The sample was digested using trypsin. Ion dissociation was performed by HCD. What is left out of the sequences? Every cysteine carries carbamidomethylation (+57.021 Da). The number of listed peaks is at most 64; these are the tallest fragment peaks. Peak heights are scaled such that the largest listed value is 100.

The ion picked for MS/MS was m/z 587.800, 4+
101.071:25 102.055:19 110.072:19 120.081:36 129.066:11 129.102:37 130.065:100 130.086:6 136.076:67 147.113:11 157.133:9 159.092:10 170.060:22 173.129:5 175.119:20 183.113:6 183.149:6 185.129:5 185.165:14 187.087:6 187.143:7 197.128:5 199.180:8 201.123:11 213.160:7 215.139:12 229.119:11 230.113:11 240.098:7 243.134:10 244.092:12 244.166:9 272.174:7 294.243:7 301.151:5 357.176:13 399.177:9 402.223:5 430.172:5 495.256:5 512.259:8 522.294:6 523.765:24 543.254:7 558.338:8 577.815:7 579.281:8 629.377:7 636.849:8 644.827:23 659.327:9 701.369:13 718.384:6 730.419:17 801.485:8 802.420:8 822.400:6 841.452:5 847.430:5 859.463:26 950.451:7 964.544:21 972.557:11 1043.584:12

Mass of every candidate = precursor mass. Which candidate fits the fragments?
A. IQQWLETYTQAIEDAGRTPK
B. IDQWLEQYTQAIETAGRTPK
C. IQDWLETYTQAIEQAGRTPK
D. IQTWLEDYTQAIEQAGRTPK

It's B: IDQWLEQYTQAIETAGRTPK. b and y ions with a match: 4 for A, 14 for B, 6 for C and 4 for D.

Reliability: near certain
Peak labels:
101.071	imm(Q)
102.055	imm(E)
129.102	y1-H2O
130.086	y1-NH3
136.076	imm(Y)
147.113	y1
159.092	imm(W)
201.123	a2
229.119	b2
230.113	int(TAG)
244.166	y2
301.151	int(TQA)
357.176	b3
430.172	int(DQW)
522.294	y10++
543.254	b4
558.338	y5
577.815	y11-NH3++
629.377	y6
636.849	y12++
718.384	y13++
730.419	y7
841.452	y8-H2O
859.463	y8
972.557	y9
1043.584	y10